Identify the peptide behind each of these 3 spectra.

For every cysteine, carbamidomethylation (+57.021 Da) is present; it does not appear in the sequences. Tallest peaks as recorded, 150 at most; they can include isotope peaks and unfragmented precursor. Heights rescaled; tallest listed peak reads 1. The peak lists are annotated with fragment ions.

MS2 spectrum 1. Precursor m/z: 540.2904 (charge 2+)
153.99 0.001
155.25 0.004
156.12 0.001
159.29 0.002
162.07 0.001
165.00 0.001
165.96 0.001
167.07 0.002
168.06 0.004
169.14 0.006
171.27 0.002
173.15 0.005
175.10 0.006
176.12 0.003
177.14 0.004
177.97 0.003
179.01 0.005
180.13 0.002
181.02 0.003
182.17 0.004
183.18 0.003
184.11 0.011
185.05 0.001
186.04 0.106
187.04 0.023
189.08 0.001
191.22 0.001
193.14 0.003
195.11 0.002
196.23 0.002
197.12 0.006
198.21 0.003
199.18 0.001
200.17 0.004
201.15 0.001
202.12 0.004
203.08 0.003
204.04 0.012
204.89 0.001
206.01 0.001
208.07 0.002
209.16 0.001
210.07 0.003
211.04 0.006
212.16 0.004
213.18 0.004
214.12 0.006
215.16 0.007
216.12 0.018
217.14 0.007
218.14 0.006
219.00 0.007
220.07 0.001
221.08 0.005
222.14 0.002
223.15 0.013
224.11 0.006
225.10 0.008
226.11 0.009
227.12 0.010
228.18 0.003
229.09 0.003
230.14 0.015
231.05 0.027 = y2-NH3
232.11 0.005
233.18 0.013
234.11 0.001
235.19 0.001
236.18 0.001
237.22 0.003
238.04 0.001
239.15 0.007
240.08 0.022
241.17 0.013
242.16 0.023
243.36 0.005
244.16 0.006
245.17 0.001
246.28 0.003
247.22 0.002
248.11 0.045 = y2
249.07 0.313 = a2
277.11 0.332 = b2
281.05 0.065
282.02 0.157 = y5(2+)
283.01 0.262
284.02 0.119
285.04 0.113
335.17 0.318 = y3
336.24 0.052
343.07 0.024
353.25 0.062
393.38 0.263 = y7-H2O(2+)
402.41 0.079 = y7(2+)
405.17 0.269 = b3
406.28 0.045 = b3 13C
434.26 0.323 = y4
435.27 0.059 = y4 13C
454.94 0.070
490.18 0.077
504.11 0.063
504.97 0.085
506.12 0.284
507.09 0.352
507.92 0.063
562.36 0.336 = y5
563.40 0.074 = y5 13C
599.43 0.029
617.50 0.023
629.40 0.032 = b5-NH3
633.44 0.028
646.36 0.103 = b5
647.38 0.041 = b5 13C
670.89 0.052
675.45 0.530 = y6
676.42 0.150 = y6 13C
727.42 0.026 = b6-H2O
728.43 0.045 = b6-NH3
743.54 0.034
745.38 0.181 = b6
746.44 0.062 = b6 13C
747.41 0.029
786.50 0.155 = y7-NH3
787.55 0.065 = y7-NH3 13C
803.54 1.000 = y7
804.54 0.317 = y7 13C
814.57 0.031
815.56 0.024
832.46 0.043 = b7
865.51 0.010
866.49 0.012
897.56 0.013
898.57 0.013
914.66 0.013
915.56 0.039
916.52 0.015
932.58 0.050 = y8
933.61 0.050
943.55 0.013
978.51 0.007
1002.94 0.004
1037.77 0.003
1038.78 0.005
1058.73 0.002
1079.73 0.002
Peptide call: FEQLQVSTK (confidence 99%)
Theoretical neutral mass: 1078.5659 Da | Share of listed intensity explained: 67%

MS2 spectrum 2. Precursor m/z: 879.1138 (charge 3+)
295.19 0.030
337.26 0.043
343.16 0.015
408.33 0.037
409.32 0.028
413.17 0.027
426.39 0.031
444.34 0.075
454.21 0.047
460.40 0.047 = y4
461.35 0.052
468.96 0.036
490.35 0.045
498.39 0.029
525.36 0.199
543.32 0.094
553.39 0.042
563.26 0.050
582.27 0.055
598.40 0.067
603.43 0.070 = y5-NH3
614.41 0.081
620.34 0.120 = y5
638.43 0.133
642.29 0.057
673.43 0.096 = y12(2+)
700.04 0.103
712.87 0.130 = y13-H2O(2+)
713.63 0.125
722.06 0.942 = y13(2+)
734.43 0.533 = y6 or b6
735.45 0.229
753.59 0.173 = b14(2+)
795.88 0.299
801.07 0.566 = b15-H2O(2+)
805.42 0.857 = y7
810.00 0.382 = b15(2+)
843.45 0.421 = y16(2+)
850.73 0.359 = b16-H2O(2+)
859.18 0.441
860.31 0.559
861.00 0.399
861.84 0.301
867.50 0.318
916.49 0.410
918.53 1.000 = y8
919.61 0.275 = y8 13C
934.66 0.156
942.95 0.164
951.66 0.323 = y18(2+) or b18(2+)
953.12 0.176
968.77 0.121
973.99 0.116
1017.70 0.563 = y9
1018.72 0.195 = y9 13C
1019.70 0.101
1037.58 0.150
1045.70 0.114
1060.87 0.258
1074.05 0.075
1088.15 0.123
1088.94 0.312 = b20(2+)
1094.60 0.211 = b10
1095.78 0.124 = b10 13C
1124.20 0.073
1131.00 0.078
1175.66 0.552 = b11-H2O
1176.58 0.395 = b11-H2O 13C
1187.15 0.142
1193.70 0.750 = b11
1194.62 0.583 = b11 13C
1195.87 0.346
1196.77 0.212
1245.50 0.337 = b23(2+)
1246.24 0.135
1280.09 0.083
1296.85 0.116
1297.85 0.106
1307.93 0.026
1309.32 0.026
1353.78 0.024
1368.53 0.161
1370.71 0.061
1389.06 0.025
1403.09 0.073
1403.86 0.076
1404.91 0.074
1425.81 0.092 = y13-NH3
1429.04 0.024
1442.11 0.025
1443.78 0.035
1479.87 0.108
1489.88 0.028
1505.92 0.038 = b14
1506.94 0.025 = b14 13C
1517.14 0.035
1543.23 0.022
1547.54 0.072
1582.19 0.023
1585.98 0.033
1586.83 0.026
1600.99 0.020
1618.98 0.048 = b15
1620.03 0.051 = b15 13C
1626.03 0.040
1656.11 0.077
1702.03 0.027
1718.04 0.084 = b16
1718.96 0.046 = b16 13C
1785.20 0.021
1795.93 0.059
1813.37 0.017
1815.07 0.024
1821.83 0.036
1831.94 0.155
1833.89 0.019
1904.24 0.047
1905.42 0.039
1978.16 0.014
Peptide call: LYLSEQTDGSVPNTLVIANCDVVK (confidence 99%)
Theoretical neutral mass: 2634.3211 Da | Share of listed intensity explained: 55%

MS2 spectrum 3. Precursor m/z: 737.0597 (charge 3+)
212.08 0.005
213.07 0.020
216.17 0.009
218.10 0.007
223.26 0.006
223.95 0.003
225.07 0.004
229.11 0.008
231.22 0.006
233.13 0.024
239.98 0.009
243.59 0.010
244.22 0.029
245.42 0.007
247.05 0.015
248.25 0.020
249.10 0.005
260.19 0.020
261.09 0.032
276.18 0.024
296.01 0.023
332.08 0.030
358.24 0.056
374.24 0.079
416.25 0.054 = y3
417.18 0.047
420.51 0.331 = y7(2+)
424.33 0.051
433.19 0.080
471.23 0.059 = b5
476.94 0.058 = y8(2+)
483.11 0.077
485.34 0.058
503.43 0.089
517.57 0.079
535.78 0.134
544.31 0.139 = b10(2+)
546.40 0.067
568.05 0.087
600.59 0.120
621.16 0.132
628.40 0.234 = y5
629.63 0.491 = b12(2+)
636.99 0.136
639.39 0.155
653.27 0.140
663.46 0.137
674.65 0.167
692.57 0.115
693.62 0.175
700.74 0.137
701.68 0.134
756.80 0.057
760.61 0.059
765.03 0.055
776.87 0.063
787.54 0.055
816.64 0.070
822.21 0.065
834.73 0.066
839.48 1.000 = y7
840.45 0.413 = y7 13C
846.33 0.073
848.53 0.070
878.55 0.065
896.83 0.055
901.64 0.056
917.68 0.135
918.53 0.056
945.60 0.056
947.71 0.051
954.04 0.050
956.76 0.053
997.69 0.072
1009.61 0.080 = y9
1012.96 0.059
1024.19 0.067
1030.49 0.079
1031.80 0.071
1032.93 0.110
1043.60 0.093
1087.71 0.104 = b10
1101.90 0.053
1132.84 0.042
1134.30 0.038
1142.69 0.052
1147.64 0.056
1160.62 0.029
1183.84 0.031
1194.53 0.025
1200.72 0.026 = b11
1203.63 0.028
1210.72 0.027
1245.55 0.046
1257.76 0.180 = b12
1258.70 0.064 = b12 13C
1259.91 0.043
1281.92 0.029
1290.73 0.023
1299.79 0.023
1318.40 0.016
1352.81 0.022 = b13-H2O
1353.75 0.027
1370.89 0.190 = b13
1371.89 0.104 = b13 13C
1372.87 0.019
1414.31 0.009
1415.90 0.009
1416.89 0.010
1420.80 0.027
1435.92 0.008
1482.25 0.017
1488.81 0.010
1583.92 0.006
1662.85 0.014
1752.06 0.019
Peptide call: ALQGTNIELM[+15.9949]LGLPNPDLQR (confidence 90%)
Theoretical neutral mass: 2208.1573 Da | Share of listed intensity explained: 40%

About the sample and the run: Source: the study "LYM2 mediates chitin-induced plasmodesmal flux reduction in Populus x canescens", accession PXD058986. This one is from Populus tremula x Populus alba. Enzyme: trypsin. The spectra were recorded on LTQ Orbitrap Velos. Fragment masses are of low resolution, good to about 0.5 m/z.